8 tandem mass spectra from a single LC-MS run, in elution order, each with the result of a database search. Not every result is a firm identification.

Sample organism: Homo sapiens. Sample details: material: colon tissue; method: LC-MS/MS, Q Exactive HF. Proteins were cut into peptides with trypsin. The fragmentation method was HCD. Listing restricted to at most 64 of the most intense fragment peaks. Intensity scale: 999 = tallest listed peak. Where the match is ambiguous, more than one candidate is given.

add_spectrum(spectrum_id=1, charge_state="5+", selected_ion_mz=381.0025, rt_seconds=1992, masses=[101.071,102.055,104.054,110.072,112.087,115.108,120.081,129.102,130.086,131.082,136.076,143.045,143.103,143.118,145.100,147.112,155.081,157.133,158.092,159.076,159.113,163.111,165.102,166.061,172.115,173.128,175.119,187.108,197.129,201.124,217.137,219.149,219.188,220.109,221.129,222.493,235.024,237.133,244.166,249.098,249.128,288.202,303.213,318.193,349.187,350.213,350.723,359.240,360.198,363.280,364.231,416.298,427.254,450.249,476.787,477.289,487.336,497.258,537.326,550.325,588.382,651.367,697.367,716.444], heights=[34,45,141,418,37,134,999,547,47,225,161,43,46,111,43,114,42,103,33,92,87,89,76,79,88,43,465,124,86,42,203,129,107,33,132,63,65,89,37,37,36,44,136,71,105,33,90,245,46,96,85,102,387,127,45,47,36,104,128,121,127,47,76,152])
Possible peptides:
#1 NDTKEDVFVHQTAIKR - 0.99
Mods: none
Elemental formula: C82H133N25O27
Explained intensity: 41%
Bond coverage: 9 of 15
Protein's organism: Homo sapiens
Peak labels:
  175.119 y1
  303.213 y2
  416.298 y3
  487.336 y4
  588.382 y5
  716.444 y6
  427.254 y7^2+
  476.787 y8^2+
  318.193 y8^3+
  550.325 y9^2+
  158.092 y1-NH3
  350.213 y6-NH3^2+
  101.071 imm Q
  102.055 imm E
  110.072 imm H
  112.087 imm R-NH3
  120.081 imm F
  477.289 y8^2+ M+1

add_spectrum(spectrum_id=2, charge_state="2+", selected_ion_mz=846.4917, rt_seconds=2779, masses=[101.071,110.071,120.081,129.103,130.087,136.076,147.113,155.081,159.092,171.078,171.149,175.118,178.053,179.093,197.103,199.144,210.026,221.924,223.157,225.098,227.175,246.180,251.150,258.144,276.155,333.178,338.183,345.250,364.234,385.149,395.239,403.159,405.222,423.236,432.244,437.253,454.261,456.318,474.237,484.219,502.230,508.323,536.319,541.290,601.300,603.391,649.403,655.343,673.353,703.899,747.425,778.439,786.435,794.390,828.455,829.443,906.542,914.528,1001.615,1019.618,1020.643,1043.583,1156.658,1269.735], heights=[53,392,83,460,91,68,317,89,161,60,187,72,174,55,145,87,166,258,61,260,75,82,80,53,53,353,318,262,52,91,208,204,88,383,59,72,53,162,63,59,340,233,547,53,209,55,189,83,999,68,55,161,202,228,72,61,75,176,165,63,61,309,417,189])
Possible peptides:
#1 VVSHLIEKLPGSVGEK - 0.99
Mods: none
Elemental formula: C76H130N20O23
Explained intensity: 71%
Bond coverage: 12 of 15
Protein's organism: Homo sapiens
Peak labels:
  147.113 y1
  276.155 y2
  333.178 y3
  432.244 y4
  673.353 y7
  786.435 y8
  914.528 y9
  1043.583 y10
  1156.658 y11
  1269.735 y12
  703.899 y13^2+
  747.425 y14^2+
  199.144 b2
  423.236 b4
  536.319 b5
  649.403 b6
  778.439 b7
  906.542 b8
  1019.618 b9
  129.103 y1-H2O
  130.087 y1-NH3
  258.144 y2-H2O
  655.343 y7-H2O
  405.222 b4-H2O
  1001.615 b9-H2O
  171.149 a2
  395.239 a4
  508.323 a5
  155.081 internal PG
  197.103 internal SH-CO
  223.157 internal HL-CO
  225.098 internal SH
  227.175 internal LI
  251.150 internal HL
  338.183 internal SHL
  364.234 internal HLI
  437.253 internal VSHL
  110.071 imm H

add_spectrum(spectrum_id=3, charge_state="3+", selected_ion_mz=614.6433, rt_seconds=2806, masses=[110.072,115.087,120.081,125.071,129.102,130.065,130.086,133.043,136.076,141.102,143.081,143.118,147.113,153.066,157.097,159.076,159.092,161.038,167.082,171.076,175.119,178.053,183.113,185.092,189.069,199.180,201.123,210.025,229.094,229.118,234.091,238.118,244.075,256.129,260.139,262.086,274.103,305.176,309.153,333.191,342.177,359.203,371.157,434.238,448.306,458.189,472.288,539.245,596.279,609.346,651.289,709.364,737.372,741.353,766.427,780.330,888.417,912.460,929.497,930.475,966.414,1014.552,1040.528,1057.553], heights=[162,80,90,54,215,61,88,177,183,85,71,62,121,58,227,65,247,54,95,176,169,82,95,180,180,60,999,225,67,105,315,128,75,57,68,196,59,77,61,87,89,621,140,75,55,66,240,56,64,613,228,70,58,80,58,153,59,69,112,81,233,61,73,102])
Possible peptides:
#1 DLPSADSVQYR[Deamidated]HLPSR - 0.99
Mods: citrullination on R11
Elemental formula: C79H124N24O27
Explained intensity: 51%
Bond coverage: 8 of 15
Protein's organism: Homo sapiens
Peak labels:
  175.119 y1
  359.203 y3
  472.288 y4
  609.346 y5
  305.176 y5^2+
  766.427 y6
  929.497 y7
  1057.553 y8
  229.118 b2
  342.177 y3-NH3
  912.460 y7-NH3
  1040.528 y8-NH3
  201.123 a2
  157.097 internal PS-CO
  159.076 internal SA
  167.082 internal PS-H2O
  185.092 internal PS
  238.118 internal PSA-H2O
  256.129 internal PSA
  274.103 internal SAD
  371.157 internal PSAD
  458.189 internal PSADS
  110.072 imm H
  136.076 imm Y

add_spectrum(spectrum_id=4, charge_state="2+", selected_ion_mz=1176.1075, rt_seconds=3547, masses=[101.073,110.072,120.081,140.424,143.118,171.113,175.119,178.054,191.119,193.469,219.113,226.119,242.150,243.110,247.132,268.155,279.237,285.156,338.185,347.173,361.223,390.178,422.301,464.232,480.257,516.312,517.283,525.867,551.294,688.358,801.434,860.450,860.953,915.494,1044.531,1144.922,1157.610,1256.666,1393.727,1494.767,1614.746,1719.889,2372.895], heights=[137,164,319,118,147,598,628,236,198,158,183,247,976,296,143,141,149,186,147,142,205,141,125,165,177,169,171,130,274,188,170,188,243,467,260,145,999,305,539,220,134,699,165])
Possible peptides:
#1 AVAFQNPQTHVIENLHAAAYR via the M+1 peak - 0.90
Mods: none
Elemental formula: C105H160N32O30
Explained intensity: 80%
Bond coverage: 16 of 20
Protein's organism: Homo sapiens
Peak labels:
  175.119 y1
  338.185 y2
  480.257 y4
  551.294 y5
  688.358 y6
  801.434 y7
  915.494 y8
  1044.531 y9
  1157.610 y10
  1256.666 y11
  1393.727 y12
  1494.767 y13
  1719.889 y15
  860.450 y15^2+
  171.113 b2
  242.150 b3
  517.283 b5
  143.118 a2
  191.119 internal AF-CO
  219.113 internal AF
  226.119 internal PQ
  243.110 internal QN
  347.173 internal AFQ
  390.178 internal FQN
  101.073 imm Q
  110.072 imm H
  120.081 imm F
  860.953 y15^2+ M+1

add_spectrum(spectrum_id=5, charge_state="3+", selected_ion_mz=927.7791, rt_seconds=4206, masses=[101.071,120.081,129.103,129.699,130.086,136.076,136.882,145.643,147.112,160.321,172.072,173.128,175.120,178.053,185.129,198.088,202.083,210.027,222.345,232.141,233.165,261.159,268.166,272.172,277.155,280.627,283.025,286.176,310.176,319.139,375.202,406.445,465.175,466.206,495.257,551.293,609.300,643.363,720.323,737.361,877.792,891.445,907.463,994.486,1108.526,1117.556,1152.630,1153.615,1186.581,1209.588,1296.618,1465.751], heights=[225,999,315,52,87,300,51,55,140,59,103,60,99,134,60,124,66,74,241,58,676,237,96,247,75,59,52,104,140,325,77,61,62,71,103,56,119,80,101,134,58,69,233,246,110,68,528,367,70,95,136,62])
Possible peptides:
#1 FINGFYLENSATQSTNSGIQNGQYK - 0.99
Mods: none
Elemental formula: C122H181N33O42
Explained intensity: 61%
Bond coverage: 12 of 24
Protein's organism: Homo sapiens
Peak labels:
  147.112 y1
  310.176 y2
  495.257 y4
  609.300 y5
  737.361 y6
  907.463 y8
  994.486 y9
  1108.526 y10
  1209.588 y11
  1296.618 y12
  261.159 b2
  375.202 b3
  129.103 y1-H2O
  130.086 y1-NH3
  720.323 y6-NH3
  233.165 a2
  172.072 internal NG
  202.083 internal NS
  277.155 internal YL
  319.139 internal NGF
  101.071 imm Q
  120.081 imm F
  136.076 imm Y

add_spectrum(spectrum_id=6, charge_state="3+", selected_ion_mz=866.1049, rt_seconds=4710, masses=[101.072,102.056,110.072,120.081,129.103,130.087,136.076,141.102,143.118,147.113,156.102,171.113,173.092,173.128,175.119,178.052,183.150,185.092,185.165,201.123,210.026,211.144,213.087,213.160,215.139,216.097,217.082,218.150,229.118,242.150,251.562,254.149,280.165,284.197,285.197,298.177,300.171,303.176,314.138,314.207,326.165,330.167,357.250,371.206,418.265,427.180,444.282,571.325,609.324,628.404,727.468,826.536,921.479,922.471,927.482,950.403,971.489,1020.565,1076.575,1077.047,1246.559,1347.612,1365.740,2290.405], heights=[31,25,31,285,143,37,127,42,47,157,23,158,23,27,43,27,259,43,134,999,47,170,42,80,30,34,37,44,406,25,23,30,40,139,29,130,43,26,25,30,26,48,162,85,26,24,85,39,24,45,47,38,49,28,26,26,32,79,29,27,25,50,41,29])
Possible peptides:
#1 DITDPLSLNTC[Carbamidomethyl]TDEGHVVLASPLK via the M+1 peak - 0.90
Mods: carbamidomethylation on C11
Elemental formula: C111H183N29O40S
Explained intensity: 67%
Bond coverage: 10 of 23
Protein's organism: Homo sapiens
Peak labels:
  147.113 y1
  357.250 y3
  444.282 y4
  628.404 y6
  727.468 y7
  826.536 y8
  1365.740 y13
  927.482 y17^2+
  229.118 b2
  330.167 b3
  129.103 y1-H2O
  130.087 y1-NH3
  427.180 b4-H2O
  201.123 a2
  183.150 internal PL-CO
  185.092 internal SP
  185.165 internal VL-CO
  211.144 internal PL
  213.087 internal DP
  213.160 internal VL
  215.139 internal IT
  216.097 internal NT
  217.082 internal TD
  280.165 internal PLS-H2O
  284.197 internal VLA
  298.177 internal PLS
  314.207 internal LSL
  102.056 imm E
  110.072 imm H

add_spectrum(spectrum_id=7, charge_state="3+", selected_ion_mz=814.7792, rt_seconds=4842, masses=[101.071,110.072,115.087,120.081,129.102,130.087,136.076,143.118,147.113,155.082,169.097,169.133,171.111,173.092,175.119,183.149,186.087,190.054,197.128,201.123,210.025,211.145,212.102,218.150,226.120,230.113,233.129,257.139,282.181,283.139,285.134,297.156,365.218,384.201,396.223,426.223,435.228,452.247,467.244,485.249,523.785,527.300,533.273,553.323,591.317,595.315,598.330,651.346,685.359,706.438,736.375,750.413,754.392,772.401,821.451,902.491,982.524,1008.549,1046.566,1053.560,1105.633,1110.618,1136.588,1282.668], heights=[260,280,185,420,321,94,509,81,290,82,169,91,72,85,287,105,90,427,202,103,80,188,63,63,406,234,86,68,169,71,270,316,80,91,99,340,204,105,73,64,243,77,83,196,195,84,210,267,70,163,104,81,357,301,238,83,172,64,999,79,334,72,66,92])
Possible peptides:
#1 HFVTISSPLATQIPQAVGAAYAAK via the M+1 peak - 0.90
Mods: none
Elemental formula: C112H177N29O32
Explained intensity: 73%
Bond coverage: 17 of 23
Protein's organism: Homo sapiens
Peak labels:
  147.113 y1
  218.150 y2
  452.247 y4
  651.346 y7
  750.413 y8
  821.451 y9
  1046.566 y11
  523.785 y11^2+
  285.134 b2
  384.201 b3
  485.249 b4
  598.330 b5
  685.359 b6
  772.401 b7
  435.228 b8^2+
  982.524 b9
  1053.560 b10
  1282.668 b12
  129.102 y1-H2O
  130.087 y1-NH3
  201.123 y2-NH3
  467.244 b4-H2O
  754.392 b7-H2O
  426.223 b8-H2O^2+
  1136.588 b11-H2O
  257.139 a2
  143.118 internal AV-CO
  155.082 internal AT-H2O
  171.111 internal AV
  173.092 internal AT
  183.149 internal PL-CO
  211.145 internal PL
  212.102 internal TQ-H2O
  226.120 internal PQ
  230.113 internal TQ
  282.181 internal PLA
  297.156 internal PQA
  396.223 internal PQAV
  101.071 imm Q
  110.072 imm H
  120.081 imm F
  136.076 imm Y

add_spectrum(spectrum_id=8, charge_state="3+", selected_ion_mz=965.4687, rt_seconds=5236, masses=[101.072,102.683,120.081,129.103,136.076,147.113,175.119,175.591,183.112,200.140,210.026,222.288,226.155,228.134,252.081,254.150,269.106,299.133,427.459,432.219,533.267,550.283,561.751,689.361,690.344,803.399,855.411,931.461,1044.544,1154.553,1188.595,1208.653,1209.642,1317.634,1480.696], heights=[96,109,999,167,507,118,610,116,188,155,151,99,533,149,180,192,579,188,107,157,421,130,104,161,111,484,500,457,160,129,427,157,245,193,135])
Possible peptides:
#1 MHPALSAFPSNIFYEGSLQNGVTAADR via the M+1 peak - 0.80
#2 MHPALSAFPSN[Deamidated]IFYEGSLQNGVTAADR - 0.10
Protein's organism: Homo sapiens
Peak labels (first sequence):
  175.119 y1
  432.219 y4
  533.267 y5
  689.361 y7
  803.399 y8
  931.461 y9
  1044.544 y10
  1188.595 y12
  1317.634 y13
  1480.696 y14
  269.106 b2
  550.283 b5
  855.411 b8
  690.344 b7-H2O
  200.140 internal NI-CO
  228.134 internal NI
  299.133 internal PSN
  101.072 imm Q
  120.081 imm F
  136.076 imm Y